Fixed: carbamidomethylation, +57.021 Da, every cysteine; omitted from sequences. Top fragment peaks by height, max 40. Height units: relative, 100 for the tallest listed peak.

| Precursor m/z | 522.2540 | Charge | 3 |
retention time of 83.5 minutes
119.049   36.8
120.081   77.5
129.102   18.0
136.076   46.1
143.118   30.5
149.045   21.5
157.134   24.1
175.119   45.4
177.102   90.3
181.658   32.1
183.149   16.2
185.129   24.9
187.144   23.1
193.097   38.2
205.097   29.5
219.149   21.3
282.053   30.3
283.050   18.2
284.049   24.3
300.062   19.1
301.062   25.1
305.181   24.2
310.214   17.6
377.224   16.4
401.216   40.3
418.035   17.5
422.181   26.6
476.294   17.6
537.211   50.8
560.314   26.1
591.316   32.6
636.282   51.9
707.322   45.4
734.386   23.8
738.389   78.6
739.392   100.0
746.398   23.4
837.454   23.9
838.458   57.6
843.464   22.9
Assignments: 175.119 y1, 422.181 y3, 537.211 y4, 636.282 y5, 707.322 y6, 185.129 b2, 157.134 a2
Interpretation: AICTALEVAVDCSR 0.90
Modified residues: only the fixed ones
Molecular formula: C63H109N19O23S2
Error: +1.1 ppm
Explained intensity: 19%
Bond coverage: 6 of 13
Source protein: Probable endoribonuclease MazF5 (mazF5, P95272)
Residues: 96-109
Protein's organism: Mycobacterium tuberculosis

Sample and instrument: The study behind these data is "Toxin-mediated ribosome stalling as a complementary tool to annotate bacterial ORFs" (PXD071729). Source species: Mycobacterium tuberculosis H37Rv. Proteins were proteolysed with trypsin. Instrument for these spectra: Orbitrap Eclipse.